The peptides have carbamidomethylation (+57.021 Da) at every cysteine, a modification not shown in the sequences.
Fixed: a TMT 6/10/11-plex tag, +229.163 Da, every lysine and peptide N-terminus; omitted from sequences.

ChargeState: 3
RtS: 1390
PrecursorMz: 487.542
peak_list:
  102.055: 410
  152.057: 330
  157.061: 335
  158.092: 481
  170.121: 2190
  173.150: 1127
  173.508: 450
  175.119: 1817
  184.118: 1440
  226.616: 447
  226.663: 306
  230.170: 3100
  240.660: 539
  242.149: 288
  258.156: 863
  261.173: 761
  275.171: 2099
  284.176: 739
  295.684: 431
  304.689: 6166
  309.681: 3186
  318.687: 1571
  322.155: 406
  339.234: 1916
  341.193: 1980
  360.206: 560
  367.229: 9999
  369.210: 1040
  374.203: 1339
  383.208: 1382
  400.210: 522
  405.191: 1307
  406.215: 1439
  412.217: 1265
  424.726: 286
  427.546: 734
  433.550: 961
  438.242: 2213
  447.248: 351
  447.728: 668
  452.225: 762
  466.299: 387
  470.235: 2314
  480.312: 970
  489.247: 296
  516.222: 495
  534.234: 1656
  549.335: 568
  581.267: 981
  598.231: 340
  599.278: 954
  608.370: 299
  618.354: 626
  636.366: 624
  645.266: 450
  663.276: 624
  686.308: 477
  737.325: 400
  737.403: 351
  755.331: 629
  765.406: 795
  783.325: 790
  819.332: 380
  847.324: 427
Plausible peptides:
  HLS[Phospho]SEEM[Oxidation]M[Oxidation]R (55%)
  HLSS[Phospho]EEM[Oxidation]M[Oxidation]R (40%)
Assignments (top candidate): 102.055 is immonium E, 158.092 is y1-NH3, 175.119 is y1, 184.118 is b1++, 230.170 is whole tag, 240.660 is b2++, 258.156 is y2-CH4SO, 275.171 is b3-H3PO4++, 318.687 is b4-H3PO4++, 322.155 is y2, 339.234 is a1, 367.229 is b1, 383.208 is b5-H3PO4++, 405.191 is y3-CH4SO, 447.728 is b6-H3PO4++, 480.312 is b2, 534.234 is y4-CH4SO, 549.335 is b3-H3PO4, 598.231 is y4, 636.366 is b4-H3PO4, 663.276 is y5-CH4SO, 765.406 is b5-H3PO4

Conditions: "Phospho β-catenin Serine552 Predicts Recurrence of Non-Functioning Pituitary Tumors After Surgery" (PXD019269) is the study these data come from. This one is from Homo sapiens. The sample: material: pituitary tumour tissue; clinical group: non-functioning pituitary tumour; extract: TiO2 phosphopeptide enrichment; tmt channels: non-invasive/non-recurrent (126), invasive (127, 129), recurrent (130); fraction: bRPLC fraction 4. Digestion of the proteins employed trypsin. Measured on LTQ Orbitrap (HCD).